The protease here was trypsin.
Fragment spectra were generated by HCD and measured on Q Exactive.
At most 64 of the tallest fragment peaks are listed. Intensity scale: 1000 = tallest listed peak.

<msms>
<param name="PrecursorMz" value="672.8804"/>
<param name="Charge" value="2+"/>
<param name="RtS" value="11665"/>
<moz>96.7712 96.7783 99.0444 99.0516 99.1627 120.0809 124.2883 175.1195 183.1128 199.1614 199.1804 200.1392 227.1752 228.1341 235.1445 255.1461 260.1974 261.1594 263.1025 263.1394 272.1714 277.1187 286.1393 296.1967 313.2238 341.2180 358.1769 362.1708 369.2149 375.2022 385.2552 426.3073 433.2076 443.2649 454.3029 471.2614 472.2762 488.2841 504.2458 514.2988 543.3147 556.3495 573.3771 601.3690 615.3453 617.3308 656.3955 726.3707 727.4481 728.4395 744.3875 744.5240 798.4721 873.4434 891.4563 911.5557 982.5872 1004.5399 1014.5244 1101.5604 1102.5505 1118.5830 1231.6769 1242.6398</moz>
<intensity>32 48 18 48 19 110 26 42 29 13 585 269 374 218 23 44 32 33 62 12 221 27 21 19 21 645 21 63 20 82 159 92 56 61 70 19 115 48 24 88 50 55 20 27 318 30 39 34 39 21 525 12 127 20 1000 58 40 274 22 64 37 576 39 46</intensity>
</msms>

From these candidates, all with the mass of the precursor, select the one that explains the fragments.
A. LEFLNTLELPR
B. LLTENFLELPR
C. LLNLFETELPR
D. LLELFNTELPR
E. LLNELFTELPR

Answer: C

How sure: 99%
Peak identities: imm. F at 120.0809, y_1 at 175.1195, a_2 at 199.1804, internal LN-CO at 200.1392, b_2 at 227.1752, internal LN at 228.1341, y_2-NH3 at 255.1461, internal LF at 261.1594, y_2 at 272.1714, internal FE at 277.1187, a_3 at 313.2238, b_3 at 341.2180, internal NLF at 375.2022, y_3 at 385.2552, a_4 at 426.3073, b_4 at 454.3029, internal LNLF at 488.2841, internal NLFE at 504.2458, y_4 at 514.2988, a_5 at 573.3771, b_5 at 601.3690, y_5 at 615.3453, y_6-H2O at 726.3707, y_6 at 744.3875, y_7-H2O at 873.4434, y_7 at 891.4563, y_8 at 1004.5399, y_9-NH3 at 1101.5604, y_9 at 1118.5830, y_10 at 1231.6769
Looks chimeric with: FDVAIAALAPDLK [z=2] - y_2 at 260.1974, b_2 at 263.1025, b_3 at 362.1708, b_4 at 433.2076, y_4 at 472.2762, y_5 at 543.3147, b_6 at 617.3308, y_6 at 656.3955, y_8 at 798.4721, y_9 at 911.5557, y_10 at 982.5872